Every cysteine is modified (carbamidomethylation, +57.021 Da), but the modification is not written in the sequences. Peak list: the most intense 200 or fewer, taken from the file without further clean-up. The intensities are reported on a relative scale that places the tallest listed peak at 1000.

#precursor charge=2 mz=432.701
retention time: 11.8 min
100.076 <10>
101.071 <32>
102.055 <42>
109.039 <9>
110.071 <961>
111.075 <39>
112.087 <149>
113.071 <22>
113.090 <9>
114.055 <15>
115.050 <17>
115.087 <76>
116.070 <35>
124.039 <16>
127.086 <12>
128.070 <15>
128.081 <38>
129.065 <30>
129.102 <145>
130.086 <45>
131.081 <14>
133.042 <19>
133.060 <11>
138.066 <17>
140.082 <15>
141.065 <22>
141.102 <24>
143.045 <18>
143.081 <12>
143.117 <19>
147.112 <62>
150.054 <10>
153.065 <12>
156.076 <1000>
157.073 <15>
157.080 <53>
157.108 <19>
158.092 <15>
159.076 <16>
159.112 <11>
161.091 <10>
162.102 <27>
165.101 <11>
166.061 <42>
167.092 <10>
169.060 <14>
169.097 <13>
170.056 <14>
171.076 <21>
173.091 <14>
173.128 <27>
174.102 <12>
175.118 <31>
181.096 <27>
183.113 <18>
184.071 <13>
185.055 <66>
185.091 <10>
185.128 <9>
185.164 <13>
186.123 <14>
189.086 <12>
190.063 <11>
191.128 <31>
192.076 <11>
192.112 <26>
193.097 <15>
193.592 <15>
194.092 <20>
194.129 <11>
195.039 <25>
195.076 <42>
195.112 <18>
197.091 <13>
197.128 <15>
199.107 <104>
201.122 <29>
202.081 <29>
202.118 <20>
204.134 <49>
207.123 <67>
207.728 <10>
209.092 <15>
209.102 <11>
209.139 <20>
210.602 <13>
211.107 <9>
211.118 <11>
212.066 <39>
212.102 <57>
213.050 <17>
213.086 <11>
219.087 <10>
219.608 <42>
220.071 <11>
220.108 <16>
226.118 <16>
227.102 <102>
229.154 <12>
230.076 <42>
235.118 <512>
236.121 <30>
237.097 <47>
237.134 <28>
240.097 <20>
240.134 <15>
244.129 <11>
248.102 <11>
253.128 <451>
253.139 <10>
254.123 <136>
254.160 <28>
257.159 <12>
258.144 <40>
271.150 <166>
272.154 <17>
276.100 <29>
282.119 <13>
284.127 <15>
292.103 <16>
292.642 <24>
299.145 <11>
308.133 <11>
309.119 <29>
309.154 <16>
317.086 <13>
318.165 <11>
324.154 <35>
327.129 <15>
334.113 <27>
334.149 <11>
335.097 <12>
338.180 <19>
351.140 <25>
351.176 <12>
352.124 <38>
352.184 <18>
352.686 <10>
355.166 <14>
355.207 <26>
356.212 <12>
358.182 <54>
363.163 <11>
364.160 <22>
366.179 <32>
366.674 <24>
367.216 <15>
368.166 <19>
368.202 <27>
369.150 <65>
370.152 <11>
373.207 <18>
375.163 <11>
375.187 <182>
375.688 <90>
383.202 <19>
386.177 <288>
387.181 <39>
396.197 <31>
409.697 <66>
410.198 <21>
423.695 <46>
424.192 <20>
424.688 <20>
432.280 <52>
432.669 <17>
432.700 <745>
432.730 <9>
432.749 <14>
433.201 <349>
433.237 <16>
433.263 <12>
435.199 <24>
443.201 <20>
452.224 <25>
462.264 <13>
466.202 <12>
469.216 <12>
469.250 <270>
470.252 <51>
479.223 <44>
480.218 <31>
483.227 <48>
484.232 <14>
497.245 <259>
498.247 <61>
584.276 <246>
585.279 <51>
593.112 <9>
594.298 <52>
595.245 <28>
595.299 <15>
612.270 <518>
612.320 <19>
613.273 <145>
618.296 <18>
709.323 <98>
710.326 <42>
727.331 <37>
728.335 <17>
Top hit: DNRPEPH
Confidence in the match: 99%
Modified residues: none
Chemical formula: C35H53N13O13
Calculated mass: 863.3886 Da
Explained intensity: 68%
Precursor neutral mass: 863.387 Da
Ions assigned: [(156.076, "y1"), (253.128, "y2"), (479.223, "y4"), (318.165, "y5++"), (375.187, "y6++"), (230.076, "b2"), (386.177, "b3"), (483.227, "b4"), (612.270, "b5"), (709.323, "b6"), (355.166, "b6++"), (138.066, "y1-H2O"), (235.118, "y2-H2O"), (364.160, "y3-H2O"), (618.296, "y5-NH3"), (366.179, "y6-H2O++"), (366.674, "y6-NH3++"), (212.066, "b2-H2O"), (213.050, "b2-NH3"), (368.166, "b3-H2O"), (369.150, "b3-NH3"), (466.202, "b4-NH3"), (595.245, "b5-NH3"), (202.081, "a2"), (358.182, "a3"), (584.276, "a5"), (423.695, "prec-H2O++"), (432.700, "prec++"), (199.107, "int(PE-CO)"), (209.092, "int(PE-H2O)"), (227.102, "int(PE)"), (254.160, "int(RP)"), (271.150, "int(NR)"), (324.154, "int(PEP)"), (368.202, "int(NRP)"), (383.202, "int(RPE)"), (497.245, "int(NRPE)"), (102.055, "imm(E)"), (110.071, "imm(H)"), (112.087, "imm(R-NH3)"), (111.075, "imm(H) iso1"), (113.090, "imm(R-NH3) iso1"), (157.080, "y1 iso1"), (236.121, "y2-H2O iso1"), (272.154, "int(NR) iso1"), (370.152, "b3-NH3 iso1"), (375.688, "y6++ iso1"), (387.181, "b3 iso1"), (424.192, "prec-H2O++ iso1"), (433.201, "prec++ iso1"), (484.232, "b4 iso1"), (498.247, "int(NRPE) iso1"), (585.279, "a5 iso1"), (613.273, "b5 iso1"), (710.326, "b6 iso1")]

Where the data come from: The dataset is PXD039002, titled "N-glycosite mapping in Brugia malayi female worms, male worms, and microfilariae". Derived from Brugia malayi. The sample: material: microfilariae; time: microfilariae; treatment: PNGase F deglycosylation in 18O water; extract: total tryptic peptides (no enrichment). The enzyme used for digestion was trypsin. For these measurements the instrument was Q Exactive and fragmentation was done by HCD.